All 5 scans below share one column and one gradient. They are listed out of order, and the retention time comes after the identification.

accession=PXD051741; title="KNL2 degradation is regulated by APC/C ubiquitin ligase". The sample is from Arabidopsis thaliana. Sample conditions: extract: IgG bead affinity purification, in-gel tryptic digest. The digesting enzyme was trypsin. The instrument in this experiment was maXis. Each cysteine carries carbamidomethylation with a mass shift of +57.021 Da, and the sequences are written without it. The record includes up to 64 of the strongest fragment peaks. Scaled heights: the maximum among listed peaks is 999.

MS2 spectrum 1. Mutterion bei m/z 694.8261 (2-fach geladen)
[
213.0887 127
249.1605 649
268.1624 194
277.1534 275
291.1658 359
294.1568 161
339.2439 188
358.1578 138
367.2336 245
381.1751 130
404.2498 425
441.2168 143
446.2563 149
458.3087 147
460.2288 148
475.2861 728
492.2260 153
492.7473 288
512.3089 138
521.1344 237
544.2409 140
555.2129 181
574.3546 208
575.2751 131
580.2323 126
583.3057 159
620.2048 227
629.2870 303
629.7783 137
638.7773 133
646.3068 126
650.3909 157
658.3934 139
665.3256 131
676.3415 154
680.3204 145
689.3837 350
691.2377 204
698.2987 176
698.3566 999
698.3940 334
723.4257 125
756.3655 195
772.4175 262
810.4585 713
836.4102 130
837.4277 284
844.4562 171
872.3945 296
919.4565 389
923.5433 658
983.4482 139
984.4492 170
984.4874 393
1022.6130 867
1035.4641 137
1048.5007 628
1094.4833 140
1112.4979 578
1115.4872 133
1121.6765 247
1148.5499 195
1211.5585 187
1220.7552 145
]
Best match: IYEM[Oxidation]M[Oxidation]DVALSGK - 0.99
Marked peaks:
y5 475.2861
a2 249.1605
y10-64 1048.5007
y10 1112.4979
y4 404.2498
y9-64 919.4565
y3 291.1658
y7 689.3837
y11-18^2+ 629.2870
b2 277.1534
y8-64 772.4175
y6 574.3546
y11-64 1211.5585
y9 M+1 984.4492
y9^2+ 492.2260
y9-64^2+ 460.2288
y10-18 1094.4833
y9 983.4482
y11-17^2+ 629.7783
y8 836.4102
Retention time: 30.9 min

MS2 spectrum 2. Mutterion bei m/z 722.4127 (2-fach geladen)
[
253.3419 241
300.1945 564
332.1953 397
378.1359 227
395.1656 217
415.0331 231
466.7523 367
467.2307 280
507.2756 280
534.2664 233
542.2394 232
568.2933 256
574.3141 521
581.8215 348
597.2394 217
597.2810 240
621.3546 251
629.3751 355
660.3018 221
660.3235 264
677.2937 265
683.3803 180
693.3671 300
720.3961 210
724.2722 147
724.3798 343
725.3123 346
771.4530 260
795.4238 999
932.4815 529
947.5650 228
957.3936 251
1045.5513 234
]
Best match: SVLVIHNIAHQGR - 0.99
Marked peaks:
y7 795.4238
b3 300.1945
y8 932.4815
y8^2+ 466.7523
y5 568.2933
y9 1045.5513
b9 947.5650
Retention time: 22.4 min

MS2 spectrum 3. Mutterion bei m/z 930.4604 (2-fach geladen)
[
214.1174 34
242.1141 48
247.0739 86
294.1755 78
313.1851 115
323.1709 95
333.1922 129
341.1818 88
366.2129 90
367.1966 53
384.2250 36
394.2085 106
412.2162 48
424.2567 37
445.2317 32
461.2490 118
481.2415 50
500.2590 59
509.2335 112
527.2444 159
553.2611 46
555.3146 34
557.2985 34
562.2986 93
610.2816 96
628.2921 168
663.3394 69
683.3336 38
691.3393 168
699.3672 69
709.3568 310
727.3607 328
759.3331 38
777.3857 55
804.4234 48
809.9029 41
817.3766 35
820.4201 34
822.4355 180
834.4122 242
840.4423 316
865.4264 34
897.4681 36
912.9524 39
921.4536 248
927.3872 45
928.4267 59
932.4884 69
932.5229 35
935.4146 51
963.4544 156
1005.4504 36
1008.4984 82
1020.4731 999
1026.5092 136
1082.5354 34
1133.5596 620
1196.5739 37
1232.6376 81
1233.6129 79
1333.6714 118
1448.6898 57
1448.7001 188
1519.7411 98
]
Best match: GPSVADTVIGEGNTTQWK - 0.99
Marked peaks:
y9 1020.4731
y10 1133.5596
b8 727.3607
b9 840.4423
b8-18 709.3568
prec-18^2+ 921.4536
y7 834.4122
y13 1448.7001
b9-18 822.4355
b7 628.2921
b6 527.2444
y8 963.4544
b11 1026.5092
y2 333.1922
y12 1333.6714
y3 461.2490
a4 313.1851
b6-18 509.2335
b5-18 394.2085
y14 1519.7411
b7-18 610.2816
b4-18 323.1709
y4 562.2986
b4 341.1818
b11-18 1008.4984
y11 1232.6376
y5 663.3394
a8 699.3672
y6 777.3857
b5 412.2162
b3 242.1141
y15^2+ 809.9029
a5 384.2250
b10 897.4681
y7-17 817.3766
a3 214.1174
Retention time: 44.7 min

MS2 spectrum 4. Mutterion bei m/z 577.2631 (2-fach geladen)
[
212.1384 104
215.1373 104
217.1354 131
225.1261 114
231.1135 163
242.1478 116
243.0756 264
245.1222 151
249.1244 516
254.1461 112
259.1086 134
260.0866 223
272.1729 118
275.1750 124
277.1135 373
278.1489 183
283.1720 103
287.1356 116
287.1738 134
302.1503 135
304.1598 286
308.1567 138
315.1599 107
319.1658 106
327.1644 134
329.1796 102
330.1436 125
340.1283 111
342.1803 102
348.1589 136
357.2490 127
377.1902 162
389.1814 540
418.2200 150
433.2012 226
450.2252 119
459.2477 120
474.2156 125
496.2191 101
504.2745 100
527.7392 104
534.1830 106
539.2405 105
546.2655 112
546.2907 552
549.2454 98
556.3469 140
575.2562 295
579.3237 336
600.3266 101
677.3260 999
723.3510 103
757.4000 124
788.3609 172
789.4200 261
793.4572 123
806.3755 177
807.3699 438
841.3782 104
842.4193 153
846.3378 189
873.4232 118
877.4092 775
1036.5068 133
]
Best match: EFAEMLEER - 0.99
Marked peaks:
y5 677.3260
y7 877.4092
y4 546.2907
a2 249.1244
b2 277.1135
y2 304.1598
y3 433.2012
y6 806.3755
y6-18 788.3609
b3 348.1589
b2-18 259.1086
b3-18 330.1436
y2-17 287.1356
Retention time: 43.0 min

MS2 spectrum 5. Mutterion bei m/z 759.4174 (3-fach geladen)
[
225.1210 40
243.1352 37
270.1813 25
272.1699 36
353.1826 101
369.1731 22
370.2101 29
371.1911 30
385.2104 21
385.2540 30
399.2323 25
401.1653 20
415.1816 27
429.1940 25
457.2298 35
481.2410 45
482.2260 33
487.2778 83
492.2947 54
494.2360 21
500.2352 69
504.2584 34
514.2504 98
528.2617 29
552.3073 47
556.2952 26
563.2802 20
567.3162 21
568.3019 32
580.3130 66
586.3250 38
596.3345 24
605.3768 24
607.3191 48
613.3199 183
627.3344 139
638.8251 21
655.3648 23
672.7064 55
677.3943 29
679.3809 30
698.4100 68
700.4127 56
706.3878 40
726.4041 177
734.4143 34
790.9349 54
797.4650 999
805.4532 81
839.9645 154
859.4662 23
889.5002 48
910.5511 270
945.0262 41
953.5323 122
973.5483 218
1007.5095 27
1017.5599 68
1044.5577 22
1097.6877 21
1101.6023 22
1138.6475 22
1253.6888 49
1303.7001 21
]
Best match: ELQQVVLDHLQPAAEIIGFR - 0.99
Marked peaks:
y9 973.5483
y15^2+ 839.9645
y17^2+ 953.5323
b3-18 353.1826
y9^2+ 487.2778
y7 805.4532
y18^2+ 1017.5599
b5-18 580.3130
y4 492.2947
y16^2+ 889.5002
b4-18 481.2410
y17-17^2+ 945.0262
b2-18 225.1210
b2 243.1352
y6 734.4143
b4-17 482.2260
b3 371.1911
b6-18 679.3809
int LQQ 370.2101
y5 605.3768
y8-17 859.4662
y10 1101.6023
b9-18 1044.5577
int AAEI 385.2104
b11 1303.7001
int DHLQ 494.2360
Retention time: 66.2 min